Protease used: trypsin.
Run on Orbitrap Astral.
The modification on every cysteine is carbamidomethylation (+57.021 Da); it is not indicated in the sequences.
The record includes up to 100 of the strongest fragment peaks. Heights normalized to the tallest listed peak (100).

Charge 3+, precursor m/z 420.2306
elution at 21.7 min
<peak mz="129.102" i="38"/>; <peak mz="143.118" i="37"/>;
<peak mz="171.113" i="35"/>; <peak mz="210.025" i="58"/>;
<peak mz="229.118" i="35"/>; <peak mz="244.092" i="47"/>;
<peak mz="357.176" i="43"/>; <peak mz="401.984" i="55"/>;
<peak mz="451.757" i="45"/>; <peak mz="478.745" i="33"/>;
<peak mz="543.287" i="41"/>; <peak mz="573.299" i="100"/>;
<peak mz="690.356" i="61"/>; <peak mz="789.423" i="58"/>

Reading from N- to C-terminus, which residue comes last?
K, lysine.

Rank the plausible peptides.
LGADIVFHSATK 0.99

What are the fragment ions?
129.102  y1-H2O
143.118  a2
171.113  b2
229.118  internal-DI
244.092  internal-GAD
357.176  b4
451.757  y8^2
543.287  y5
573.299  y11^2
690.356  y6
789.423  y7

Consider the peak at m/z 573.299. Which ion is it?
You are looking at y11^2 at m/z 573.299, which corresponds to the last 11 residues (GADIVFHSATK), charge 2+.

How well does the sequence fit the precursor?
Error -1.4 ppm vs. calculated m/z 420.2312.

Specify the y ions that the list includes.
y5, y6, y7, y8 and y11.

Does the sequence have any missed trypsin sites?
Count: 0.